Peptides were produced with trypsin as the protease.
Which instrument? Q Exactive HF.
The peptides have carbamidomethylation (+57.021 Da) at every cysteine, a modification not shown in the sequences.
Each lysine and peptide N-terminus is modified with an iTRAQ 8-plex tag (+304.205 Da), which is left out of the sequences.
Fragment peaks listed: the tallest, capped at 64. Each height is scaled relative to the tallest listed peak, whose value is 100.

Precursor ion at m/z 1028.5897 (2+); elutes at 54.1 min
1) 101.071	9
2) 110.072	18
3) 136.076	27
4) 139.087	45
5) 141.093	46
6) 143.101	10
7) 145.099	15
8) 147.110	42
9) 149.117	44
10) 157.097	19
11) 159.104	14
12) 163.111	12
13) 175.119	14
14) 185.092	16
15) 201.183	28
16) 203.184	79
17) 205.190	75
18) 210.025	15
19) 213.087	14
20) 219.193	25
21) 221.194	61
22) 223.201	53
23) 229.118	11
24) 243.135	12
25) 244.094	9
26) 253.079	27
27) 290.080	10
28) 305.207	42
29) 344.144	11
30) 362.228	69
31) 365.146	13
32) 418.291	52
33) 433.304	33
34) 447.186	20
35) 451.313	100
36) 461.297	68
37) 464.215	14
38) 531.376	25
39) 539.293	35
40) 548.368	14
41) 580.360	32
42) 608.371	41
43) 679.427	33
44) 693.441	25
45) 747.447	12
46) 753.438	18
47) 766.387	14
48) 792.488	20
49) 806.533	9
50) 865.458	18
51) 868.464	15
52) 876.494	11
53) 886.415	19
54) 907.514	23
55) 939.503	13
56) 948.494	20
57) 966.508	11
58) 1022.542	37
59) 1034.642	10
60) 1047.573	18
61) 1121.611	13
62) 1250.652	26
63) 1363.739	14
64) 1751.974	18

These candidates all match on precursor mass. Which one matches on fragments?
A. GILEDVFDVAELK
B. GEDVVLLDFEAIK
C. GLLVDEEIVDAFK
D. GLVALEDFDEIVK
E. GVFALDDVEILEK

E
Compare the matched b and y ions: 4 for A, 2 for B, 2 for C, 2 for D and 14 for E.

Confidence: secure, 99%
Peak assignments: 344.144: int LDD | 362.228: b1 | 433.304: a2 | 451.313: y1 | 461.297: b2 | 580.360: y2 | 608.371: b3 | 693.441: y3 | 792.488: b5 | 806.533: y4 | 907.514: b6 | 1022.542: b7 | 1034.642: y6 | 1121.611: b8 | 1250.652: b9 | 1363.739: b10